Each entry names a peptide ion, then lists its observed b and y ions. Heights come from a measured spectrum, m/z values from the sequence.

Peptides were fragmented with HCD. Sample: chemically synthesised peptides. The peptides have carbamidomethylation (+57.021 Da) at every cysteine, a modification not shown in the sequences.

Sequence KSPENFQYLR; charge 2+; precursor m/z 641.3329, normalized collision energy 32
175.12:11 y1
216.13:16 b2
288.20:4 y2
442.23:2 b4
451.27:9 y3
533.77:95 y8++
577.29:12 y9++
579.32:12 y4
726.39:15 y5
840.44:39 y6
969.48:24 y7
994.46:1 b8
1066.53:100 y8
1153.56:49 y9

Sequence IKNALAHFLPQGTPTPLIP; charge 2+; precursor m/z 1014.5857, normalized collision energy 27
439.29:7 y4
637.39:4 y6
696.39:9 b13++
744.92:4 b14++
795.46:16 y8
843.97:6 b16++
895.51:7 b8
900.51:57 b17++
957.05:100 b18++
1008.60:30 b9
1020.57:5 y10
1233.71:5 b11
1391.78:16 b13
1589.88:8 b15

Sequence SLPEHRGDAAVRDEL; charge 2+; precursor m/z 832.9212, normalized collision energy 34
201.12:9 b2
517.75:8 b10++
532.27:8 y4
619.82:100 y11++
631.34:11 y5
645.34:20 b12++
702.85:71 b13++
720.38:8 b6
732.86:32 y13++
767.37:32 b14++
773.42:80 y7
892.43:69 b8
945.46:29 y9
963.46:5 b9
1034.50:8 b10
1133.57:7 b11

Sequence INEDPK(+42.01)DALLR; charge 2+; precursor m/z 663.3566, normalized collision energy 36
175.12:9 y1
228.13:17 b2
288.20:4 y2
357.18:3 b3
401.29:3 y3
427.76:30 y7++
472.20:2 b4
472.32:20 y4
485.27:1 y8++
587.35:13 y5
757.46:8 y6
854.51:100 y7
969.54:16 y8
1098.58:13 y9
1212.62:7 y10

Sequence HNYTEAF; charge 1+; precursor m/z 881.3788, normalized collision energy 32
252.11:100 b2
415.17:35 b3
516.22:13 b4
645.26:25 b5
716.30:20 b6

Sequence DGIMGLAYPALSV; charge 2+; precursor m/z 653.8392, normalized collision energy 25
118.09:13 y1
205.12:100 y2
286.14:36 b3
318.20:11 y3
417.18:12 b4
474.20:7 b5
486.29:75 y5
587.29:20 b6
649.36:35 y6
658.32:31 b7
720.39:11 y7
821.39:46 b8
833.48:2 y8
890.50:10 y9
918.44:2 b9
989.48:25 b10
1021.54:7 y10
1102.56:27 b11
1189.59:7 b12

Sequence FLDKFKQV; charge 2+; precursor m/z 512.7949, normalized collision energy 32
261.16:43 b2
325.21:10 y5++
376.19:13 b3
382.72:13 y6++
439.26:60 y7++
504.28:15 b4
521.31:28 y4
649.40:30 y5
764.43:100 y6
877.51:25 y7

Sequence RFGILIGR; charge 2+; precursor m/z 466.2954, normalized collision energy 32
175.12:100 y1
232.14:7 y2
345.22:11 y3
474.28:24 b4
587.37:48 b5
628.41:32 y6
700.45:24 b6
757.47:19 b7
775.48:68 y7

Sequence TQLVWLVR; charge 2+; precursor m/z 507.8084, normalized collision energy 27
175.12:5 y1
230.11:82 b2
274.19:5 y2
343.20:28 b3
387.27:9 y3
442.27:6 b4
457.28:2 y7++
573.35:49 y4
628.35:1 b5
672.42:51 y5
785.50:100 y6
913.56:1 y7

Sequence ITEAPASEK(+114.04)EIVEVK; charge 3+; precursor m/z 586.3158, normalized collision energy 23
147.11:5 y1
215.14:37 b2
246.18:7 y2
344.18:4 b3
375.22:6 y3
415.22:7 b4
474.29:6 y4
479.78:4 y7++
512.27:1 b5
544.30:1 y8++
587.38:5 y5
587.82:4 y9++
623.34:1 y10++
671.86:93 y11++
707.38:46 y12++
716.42:7 y6
756.38:2 b13++
771.90:100 y13++
799.38:2 b8
822.43:90 y14++
958.56:3 y7
1087.60:1 y8
1174.63:5 y9
1245.67:1 y10
1342.72:2 y11

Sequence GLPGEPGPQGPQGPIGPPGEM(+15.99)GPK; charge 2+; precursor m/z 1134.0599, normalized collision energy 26
301.19:2 y3
448.22:2 y4
454.23:3 b5
608.30:2 b7
731.34:2 y7
828.39:7 y8
830.41:5 y17++
833.42:4 b9
885.41:11 y9
890.44:3 b10
907.45:100 y19++
971.97:2 y20++
1049.01:91 y22++
1095.55:4 y11
1115.55:3 b12
1152.57:5 y12
1172.57:2 b13
1269.62:1 b14
1377.68:4 y14
1382.71:5 b15
1434.70:5 y15
1439.73:4 b16
1659.82:2 y17
1813.89:5 y19

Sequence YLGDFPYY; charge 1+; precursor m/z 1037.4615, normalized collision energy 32
182.08:2 y1
277.15:27 b2
334.18:6 b3
345.14:47 y2
442.20:100 y3
449.20:32 b4
589.27:21 y4
596.27:6 b5
693.32:4 b6

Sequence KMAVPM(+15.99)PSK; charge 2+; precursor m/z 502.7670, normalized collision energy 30
147.11:15 y1
234.14:7 y2
260.14:9 b2
264.15:1 b5++
331.20:48 y3
430.25:16 b4
478.23:4 y4
575.29:100 y5
674.34:20 b6
745.39:51 y7
858.42:5 b8
876.43:40 y8